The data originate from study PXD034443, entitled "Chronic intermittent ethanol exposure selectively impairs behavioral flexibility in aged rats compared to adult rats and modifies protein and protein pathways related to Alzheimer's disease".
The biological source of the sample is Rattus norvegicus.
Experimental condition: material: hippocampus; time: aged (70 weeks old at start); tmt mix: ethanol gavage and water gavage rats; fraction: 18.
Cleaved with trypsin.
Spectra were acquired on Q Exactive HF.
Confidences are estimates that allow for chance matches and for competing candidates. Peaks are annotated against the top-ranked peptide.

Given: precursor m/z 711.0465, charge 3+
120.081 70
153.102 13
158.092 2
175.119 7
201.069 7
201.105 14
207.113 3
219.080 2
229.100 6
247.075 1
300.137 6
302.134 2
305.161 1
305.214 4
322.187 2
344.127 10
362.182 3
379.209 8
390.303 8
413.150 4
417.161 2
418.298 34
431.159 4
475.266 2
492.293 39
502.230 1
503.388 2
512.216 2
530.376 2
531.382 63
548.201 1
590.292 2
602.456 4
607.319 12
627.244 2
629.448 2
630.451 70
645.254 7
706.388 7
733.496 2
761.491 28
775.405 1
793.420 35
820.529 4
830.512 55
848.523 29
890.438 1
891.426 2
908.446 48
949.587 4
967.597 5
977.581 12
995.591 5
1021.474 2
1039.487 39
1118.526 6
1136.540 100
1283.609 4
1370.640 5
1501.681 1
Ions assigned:
m/z 175.119: y_1 +R
m/z 322.187: y_2 +F
m/z 379.209: y_3 +G
m/z 492.293: y_4 +I
m/z 607.319: y_5 +D
m/z 706.388: y_6 +V
m/z 793.420: y_7 +S
m/z 908.446: y_8 +D
m/z 1039.487: y_9 +M
m/z 1136.540: y_10 +P
m/z 1283.609: y_11 +F
m/z 1370.640: y_12 +S
m/z 1501.681: y_13 +M
m/z 418.298: b_1 +(tmtpro)-I
m/z 531.382: b_2 +I
m/z 630.451: b_3 +V
m/z 761.491: b_4 +M
m/z 848.523: b_5 +S
m/z 995.591: b_6 +F
m/z 158.092: y_1-NH3
m/z 305.161: y_2-NH3
m/z 362.182: y_3-NH3
m/z 475.266: y_4-NH3
m/z 590.292: y_5-NH3
m/z 775.405: y_7-H2O
m/z 890.438: y_8-H2O
m/z 891.426: y_8-NH3
m/z 1021.474: y_9-H2O
m/z 1118.526: y_10-H2O
m/z 830.512: b_5-H2O
m/z 977.581: b_6-H2O
m/z 390.303: a_1
m/z 503.388: a_2
m/z 602.456: a_3
m/z 733.496: a_4
m/z 820.529: a_5
m/z 967.597: a_6
m/z 201.069: int(MS-H2O)
m/z 201.105: int(PM-CO)
m/z 219.080: int(MS)
m/z 229.100: int(PM)
m/z 247.075: int(MD)
m/z 302.134: int(DSV)
m/z 344.127: int(PMD)
m/z 417.161: int(DSVD)
m/z 431.159: int(PMDS)
m/z 645.254: int(PMDSVD)
m/z 120.081: Imm-F
m/z 305.214: intact tag
Peptide matches:
#1 (tmtpro)-IIVMSFPMDSVDIGFR 0.99
Modified residues: a TMTpro tag on the N-terminus; Molecular formula: C91[13C]7H156N20[15N]2O26S2; Calculated monoisotopic mass: 2130.1178 Da; Share of listed intensity explained: 95%; Bonds covered: 15 of 15; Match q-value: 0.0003; Neutral mass: 2130.118 Da